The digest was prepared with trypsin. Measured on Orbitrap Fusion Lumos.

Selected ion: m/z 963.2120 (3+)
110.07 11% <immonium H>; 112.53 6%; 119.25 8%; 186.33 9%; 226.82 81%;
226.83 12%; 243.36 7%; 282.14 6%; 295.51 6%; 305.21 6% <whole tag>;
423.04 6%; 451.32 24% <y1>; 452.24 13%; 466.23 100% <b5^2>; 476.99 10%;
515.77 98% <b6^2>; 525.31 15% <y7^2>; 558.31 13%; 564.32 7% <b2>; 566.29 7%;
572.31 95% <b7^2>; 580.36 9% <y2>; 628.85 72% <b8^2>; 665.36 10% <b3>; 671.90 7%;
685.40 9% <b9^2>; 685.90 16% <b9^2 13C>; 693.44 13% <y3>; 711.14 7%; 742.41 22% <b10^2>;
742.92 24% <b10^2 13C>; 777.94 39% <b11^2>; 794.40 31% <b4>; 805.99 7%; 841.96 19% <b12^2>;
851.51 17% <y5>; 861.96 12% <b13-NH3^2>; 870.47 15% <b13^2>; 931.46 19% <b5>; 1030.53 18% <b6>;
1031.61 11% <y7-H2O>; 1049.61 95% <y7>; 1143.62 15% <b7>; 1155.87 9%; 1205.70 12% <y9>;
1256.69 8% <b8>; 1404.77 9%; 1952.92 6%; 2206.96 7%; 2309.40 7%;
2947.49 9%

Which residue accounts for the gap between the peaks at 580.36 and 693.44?
Gap 113.08: leucine or isoleucine (L/I), residue mass 113.08.

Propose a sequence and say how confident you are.
(tmtpro)-MQTEHVILLNAQGVPTGTLEK(tmtpro)
How sure: 99%

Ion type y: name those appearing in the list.
y1, y2, y3, y5, y7 and y9.

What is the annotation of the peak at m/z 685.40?
m/z: 685.40 | Ion: b9^2 | Description: the first 9 residues (MQTEHVILL), charge 2+